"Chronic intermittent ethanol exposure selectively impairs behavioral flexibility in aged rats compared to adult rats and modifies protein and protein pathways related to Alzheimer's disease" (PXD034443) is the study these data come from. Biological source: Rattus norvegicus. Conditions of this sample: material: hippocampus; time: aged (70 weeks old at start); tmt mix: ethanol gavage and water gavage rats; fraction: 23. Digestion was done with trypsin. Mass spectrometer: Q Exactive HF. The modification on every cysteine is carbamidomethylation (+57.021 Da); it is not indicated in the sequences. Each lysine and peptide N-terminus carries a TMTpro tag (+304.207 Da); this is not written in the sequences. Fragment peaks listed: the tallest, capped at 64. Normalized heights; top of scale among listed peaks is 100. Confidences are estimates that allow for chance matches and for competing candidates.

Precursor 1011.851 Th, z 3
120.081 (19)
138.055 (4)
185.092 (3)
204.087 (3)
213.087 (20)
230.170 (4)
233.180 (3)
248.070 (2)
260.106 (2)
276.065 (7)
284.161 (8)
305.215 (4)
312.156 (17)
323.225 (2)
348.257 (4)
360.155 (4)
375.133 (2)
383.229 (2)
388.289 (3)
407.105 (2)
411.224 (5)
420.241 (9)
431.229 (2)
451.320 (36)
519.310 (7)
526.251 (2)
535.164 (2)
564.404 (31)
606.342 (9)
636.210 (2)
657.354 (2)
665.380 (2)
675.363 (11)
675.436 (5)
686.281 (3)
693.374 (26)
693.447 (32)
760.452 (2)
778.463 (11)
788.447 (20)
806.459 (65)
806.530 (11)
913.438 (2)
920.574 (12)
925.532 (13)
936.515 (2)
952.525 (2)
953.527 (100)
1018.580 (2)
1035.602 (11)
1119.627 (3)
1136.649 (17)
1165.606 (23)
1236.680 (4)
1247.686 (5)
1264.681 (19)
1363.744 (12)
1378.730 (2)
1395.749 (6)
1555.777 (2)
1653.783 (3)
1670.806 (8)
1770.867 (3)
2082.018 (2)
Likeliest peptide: DVSSLFPDVVN(deam)CMQTDNLELK (98%)
Modifications: deamidation on N11; Chemical formula: C119[13C]14H215N27[15N]4O44S2; Monoisotopic mass: 3032.5332 Da; Share of listed intensity explained: 92%; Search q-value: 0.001; From protein: AP-2 complex subunit beta (Ap2b1, P62944); Species: Rattus norvegicus; Measured neutral mass: 3032.531 Da; Order taken from the database: P7-D8, M13-Q14
Assignments:
b(6) 953.527
b(5) 806.459
y(1) 451.320
y(3) 693.447
y(2) 564.404
b(4) 693.374
b(8) 1165.606
internal PD 213.087
b(5)-H2O 788.447
F immonium 120.081
b(9) 1264.681
internal PDV 312.156
y(7) 1136.649
a(6) 925.532
b(10) 1363.744
y(5) 920.574
y(4) 806.530
y(6) 1035.602
a(5) 778.463
b(4)-H2O 675.363
b(3) 606.342
b(1) 420.241
y(11) 1670.806
internal N(deam)C 276.065
b(2) 519.310
y(9) 1395.749
internal PDVV 411.224
y(8)-NH3 1247.686
y(3)-H2O 675.436
tag ion 305.215
a(9) 1236.680
internal FPD 360.155
y(11)-NH3 1653.783
internal PD-CO 185.092
y(7)-NH3 1119.627
internal PDVVN(deam)C 686.281
internal N(deam)CM 407.105
y(10) 1555.777
a(4) 665.380
internal PDVVN(deam) 526.251
internal MQ 260.106
internal N(deam)CMQ 535.164
internal N(deam)C-CO 248.070
y(9)-NH3 1378.730
internal VN(deam)C 375.133
y(6)-NH3 1018.580